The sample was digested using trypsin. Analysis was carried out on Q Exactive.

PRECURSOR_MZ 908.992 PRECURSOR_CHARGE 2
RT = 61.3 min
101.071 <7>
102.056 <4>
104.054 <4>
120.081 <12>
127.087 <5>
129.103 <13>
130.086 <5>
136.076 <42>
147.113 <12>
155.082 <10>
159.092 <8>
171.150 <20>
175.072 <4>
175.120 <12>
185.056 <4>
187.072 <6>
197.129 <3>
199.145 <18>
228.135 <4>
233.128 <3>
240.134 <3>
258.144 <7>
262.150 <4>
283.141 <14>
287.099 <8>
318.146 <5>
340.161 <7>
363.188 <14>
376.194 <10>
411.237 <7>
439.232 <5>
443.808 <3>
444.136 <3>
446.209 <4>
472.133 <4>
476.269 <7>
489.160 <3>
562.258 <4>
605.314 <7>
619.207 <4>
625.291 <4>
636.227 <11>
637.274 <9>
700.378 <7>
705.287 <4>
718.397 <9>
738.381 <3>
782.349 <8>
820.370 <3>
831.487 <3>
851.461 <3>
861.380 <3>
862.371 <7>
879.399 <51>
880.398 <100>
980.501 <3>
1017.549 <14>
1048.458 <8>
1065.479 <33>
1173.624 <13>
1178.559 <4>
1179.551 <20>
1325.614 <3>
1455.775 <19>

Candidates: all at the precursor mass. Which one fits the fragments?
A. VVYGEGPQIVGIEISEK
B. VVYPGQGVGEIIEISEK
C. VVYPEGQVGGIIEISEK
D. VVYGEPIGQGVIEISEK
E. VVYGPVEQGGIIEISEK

B, which is VVYPGQGVGEIIEISEK. Matched b and y ion counts: 7 for A, 10 for B, 8 for C, 7 for D and 8 for E.

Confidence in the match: confident, 99%
Annotated peaks:
m/z 136.08: Imm-Y
m/z 171.15: a2
m/z 1455.78: y14
m/z 199.15: b2
m/z 283.14: int PGQ
m/z 1017.55: y9
m/z 363.19: y3
m/z 129.10: y1-H2O
m/z 1173.62: y11
m/z 147.11: y1
m/z 718.40: y6
m/z 340.16: int PGQG
m/z 101.07: Imm-Q
m/z 476.27: y4
m/z 258.14: y2-H2O
m/z 605.31: y5
m/z 439.23: int PGQGV
m/z 318.15: int YPG
m/z 130.09: y1-NH3
m/z 102.06: Imm-E
m/z 831.49: y7
Looks chimeric with: DSDGNFIWPGYGENSR, 2+, precursor 907.40. Ions: y1 175.12, y2 262.15, y3 376.19, b5 489.16, y5 562.26, b6 636.23, y7 782.35, y8 879.40, y9 1065.48, y10 1178.56